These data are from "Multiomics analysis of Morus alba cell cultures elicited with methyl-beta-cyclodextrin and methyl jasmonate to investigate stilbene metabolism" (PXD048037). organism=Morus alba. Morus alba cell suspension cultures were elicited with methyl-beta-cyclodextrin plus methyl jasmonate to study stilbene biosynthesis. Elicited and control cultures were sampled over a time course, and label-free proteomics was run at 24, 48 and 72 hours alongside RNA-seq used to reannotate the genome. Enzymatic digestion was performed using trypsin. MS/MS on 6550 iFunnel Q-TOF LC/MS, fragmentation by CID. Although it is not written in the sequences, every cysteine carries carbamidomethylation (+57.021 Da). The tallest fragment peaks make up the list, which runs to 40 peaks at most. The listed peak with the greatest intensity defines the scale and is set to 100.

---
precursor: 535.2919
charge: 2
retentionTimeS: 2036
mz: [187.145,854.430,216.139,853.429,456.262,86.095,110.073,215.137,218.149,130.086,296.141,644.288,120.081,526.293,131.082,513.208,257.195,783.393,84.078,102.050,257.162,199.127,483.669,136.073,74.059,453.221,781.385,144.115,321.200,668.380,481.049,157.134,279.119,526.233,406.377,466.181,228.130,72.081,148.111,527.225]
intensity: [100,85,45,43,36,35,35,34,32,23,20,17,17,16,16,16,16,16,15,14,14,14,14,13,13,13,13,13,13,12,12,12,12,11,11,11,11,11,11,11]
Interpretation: SAHLAAMGIAK, fairly high
Modified residues: none | Monoisotopic mass: 1068.5750 Da | Share of listed intensity explained: 24% | Backbone bonds with an ion: 3 of 10 | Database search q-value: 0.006 | From protein: fructokinase (L484_002798, W9SXQ4) | Neutral mass: 1068.569 Da
Ions assigned:
86.095  imm. L/I
110.073  imm. H
130.086  y1-NH3
131.082  a2
218.149  y2
296.141  b3
456.262  y9 2+
526.293  p-H2O 2+